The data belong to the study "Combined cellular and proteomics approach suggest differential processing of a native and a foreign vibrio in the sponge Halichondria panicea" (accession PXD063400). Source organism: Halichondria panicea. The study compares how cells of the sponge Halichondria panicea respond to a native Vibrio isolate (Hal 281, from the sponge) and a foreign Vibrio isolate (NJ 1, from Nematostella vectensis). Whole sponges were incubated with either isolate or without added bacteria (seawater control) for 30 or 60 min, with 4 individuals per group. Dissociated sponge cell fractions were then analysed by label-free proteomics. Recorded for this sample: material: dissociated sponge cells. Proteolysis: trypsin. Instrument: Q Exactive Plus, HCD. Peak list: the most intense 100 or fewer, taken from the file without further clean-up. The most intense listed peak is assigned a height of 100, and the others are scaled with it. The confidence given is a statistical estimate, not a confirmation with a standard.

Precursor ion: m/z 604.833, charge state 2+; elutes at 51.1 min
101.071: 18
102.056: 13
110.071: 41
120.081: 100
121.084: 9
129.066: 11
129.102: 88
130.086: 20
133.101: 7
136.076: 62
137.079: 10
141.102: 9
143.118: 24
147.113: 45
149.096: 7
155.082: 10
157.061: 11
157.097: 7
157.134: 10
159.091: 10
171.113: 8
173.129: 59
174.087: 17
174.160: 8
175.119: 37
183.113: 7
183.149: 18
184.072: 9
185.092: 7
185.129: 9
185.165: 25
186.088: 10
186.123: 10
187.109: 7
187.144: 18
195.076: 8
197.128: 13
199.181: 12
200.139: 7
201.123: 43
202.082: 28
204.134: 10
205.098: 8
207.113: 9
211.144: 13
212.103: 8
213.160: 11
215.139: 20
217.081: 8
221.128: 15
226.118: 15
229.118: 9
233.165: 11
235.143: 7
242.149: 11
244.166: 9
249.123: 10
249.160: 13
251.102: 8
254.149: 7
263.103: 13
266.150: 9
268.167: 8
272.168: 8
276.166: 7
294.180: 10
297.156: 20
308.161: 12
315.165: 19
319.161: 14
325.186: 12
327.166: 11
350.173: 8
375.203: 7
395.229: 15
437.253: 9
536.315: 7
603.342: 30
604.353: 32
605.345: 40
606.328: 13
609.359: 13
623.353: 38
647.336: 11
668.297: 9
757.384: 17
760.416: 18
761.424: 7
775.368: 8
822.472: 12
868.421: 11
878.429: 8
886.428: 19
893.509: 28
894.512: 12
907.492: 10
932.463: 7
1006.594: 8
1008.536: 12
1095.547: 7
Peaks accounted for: 120.081: Imm-F, 121.084: Imm-F isotope, 129.102: y1-H2O, 130.086: y1-NH3, 147.113: y1, 173.129: a2, 183.113: b2-H2O, 186.123: y2-H2O, 187.109: y2-NH3, 201.123: b2, 204.134: y2, 315.165: y6-H2O(2+), 319.161: y3, 375.203: int. FIN, 647.336: y6, 760.416: y7, 761.424: y7 isotope, 907.492: y8, 1008.536: y9
Peptide candidates:
#1 LSTFINTIN(deam)GK | confident, 99%
Modifications: deamidation on N9 | Elemental formula: C54H89N13O18 | Theoretical neutral mass: 1207.6449 Da | Matched intensity: 30% | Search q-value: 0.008 | Source protein: 26S proteasome non-ATPase regulatory subunit 4 (A0A3S8NV07) | Protein positions: 152-162 | Precursor neutral mass: 1207.651 Da | Order not shown by the fragments: L1-S2, N6-I8